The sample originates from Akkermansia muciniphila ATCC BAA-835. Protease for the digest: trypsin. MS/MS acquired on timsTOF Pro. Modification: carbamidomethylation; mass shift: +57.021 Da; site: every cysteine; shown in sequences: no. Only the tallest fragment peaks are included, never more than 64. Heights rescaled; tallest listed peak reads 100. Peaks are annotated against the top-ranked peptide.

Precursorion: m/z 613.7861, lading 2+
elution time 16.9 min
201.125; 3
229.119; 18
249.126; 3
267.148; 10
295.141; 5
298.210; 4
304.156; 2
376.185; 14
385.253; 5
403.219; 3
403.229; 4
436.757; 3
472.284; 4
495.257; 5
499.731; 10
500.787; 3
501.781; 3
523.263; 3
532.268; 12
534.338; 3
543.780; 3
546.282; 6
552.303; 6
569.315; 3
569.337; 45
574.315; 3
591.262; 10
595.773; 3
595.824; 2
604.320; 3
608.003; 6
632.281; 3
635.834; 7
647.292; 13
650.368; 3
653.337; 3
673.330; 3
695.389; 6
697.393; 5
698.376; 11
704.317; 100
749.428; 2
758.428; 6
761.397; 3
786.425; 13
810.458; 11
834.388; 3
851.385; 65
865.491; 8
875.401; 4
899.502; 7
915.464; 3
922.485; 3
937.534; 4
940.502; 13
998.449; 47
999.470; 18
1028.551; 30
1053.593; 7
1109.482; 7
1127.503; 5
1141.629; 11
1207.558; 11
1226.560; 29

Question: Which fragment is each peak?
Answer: 201.125 a2, 229.119 b2, 267.148 internal FF-CO, 295.141 internal FF, 304.156 y2, 376.185 b3, 403.229 y3, 495.257 a4, 499.731 y8^2, 523.263 b4, 532.268 y4, 647.292 y5, 704.317 y6, 851.385 y7, 998.449 y8, 1109.482 y9-H2O, 1127.503 y9, 1226.560 precursor

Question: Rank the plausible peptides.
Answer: {"VEFFGDEVER": 0.99}
Apparently also in the isolation window: LALVHDHIEIEPSPIR (3+), giving 298.210 b3, 385.253 y3, 472.284 y4, 534.338 b5, 569.337 y5, 698.376 y6, 786.425 b7, 899.502 b8, 940.502 y8, 1028.551 b9, 1053.593 y9, 1141.629 b10